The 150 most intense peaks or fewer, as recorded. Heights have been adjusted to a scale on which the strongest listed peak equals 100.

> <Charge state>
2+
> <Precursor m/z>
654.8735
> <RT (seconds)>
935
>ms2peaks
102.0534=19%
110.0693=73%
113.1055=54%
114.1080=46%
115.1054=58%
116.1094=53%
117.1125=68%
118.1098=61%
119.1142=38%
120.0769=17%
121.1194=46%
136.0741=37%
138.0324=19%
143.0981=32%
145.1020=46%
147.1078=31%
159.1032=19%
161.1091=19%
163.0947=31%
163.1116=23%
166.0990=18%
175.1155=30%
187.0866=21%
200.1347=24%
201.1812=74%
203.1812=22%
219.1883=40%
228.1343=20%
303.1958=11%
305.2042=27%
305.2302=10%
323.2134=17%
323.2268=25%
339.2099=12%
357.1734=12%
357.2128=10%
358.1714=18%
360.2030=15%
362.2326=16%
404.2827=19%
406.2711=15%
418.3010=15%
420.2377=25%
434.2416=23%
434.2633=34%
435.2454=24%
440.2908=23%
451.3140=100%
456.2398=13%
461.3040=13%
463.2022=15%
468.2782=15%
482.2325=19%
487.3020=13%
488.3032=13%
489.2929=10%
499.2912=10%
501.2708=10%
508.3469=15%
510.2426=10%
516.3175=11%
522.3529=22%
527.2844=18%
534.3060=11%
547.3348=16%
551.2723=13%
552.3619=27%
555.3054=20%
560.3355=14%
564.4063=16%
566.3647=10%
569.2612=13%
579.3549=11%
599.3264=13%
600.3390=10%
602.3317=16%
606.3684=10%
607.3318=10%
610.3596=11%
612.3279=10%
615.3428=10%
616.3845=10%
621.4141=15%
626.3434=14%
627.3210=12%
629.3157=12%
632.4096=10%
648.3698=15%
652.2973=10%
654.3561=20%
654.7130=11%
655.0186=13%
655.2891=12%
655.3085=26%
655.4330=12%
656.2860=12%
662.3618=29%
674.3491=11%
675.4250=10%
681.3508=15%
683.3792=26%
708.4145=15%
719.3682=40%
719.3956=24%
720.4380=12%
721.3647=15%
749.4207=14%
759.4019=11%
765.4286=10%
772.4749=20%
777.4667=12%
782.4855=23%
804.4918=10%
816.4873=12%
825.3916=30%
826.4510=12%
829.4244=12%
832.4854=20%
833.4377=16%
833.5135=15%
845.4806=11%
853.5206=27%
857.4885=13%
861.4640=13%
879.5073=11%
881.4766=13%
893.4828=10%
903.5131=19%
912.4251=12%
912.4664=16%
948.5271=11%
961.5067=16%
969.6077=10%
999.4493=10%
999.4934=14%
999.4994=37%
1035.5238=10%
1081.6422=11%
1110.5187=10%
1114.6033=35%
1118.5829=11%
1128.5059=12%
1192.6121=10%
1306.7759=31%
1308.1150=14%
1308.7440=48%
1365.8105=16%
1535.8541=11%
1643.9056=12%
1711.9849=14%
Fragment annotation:
y1: 451.3140
y2: 552.3619
y4: 782.4855
y5: 853.5206
y7: 1081.6422
b2: 228.1343
b3: 357.1734
b4: 456.2398
b5: 527.2844
b6: 626.3434
y6-17^2: 468.2782
a2: 200.1347
parent: 1308.7440
Imm-E: 102.0534
reporter ion: 113.1055
reporter ion: 114.1080
reporter ion: 115.1054
reporter ion: 116.1094
reporter ion: 117.1125
reporter ion: 118.1098
reporter ion: 119.1142
reporter ion: 121.1194
Peptide candidates:
* NIEVAVMTK[+304.2054] - moderate, 75%
Measured neutral mass: 1307.732 Da

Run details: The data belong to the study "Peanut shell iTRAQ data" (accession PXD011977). Species sampled: Arachis hypogaea. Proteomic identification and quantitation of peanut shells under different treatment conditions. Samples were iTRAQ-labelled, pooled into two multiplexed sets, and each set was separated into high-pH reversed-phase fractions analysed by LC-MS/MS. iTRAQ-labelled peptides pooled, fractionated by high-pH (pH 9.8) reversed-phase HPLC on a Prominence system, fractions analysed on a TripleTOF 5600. Experimental condition: run type: fraction series; material: shell; extract: high-pH reversed-phase peptide fraction; itraq channels: mixed treatment conditions. Digestion was done with trypsin. Acquisition was done on TripleTOF 5600.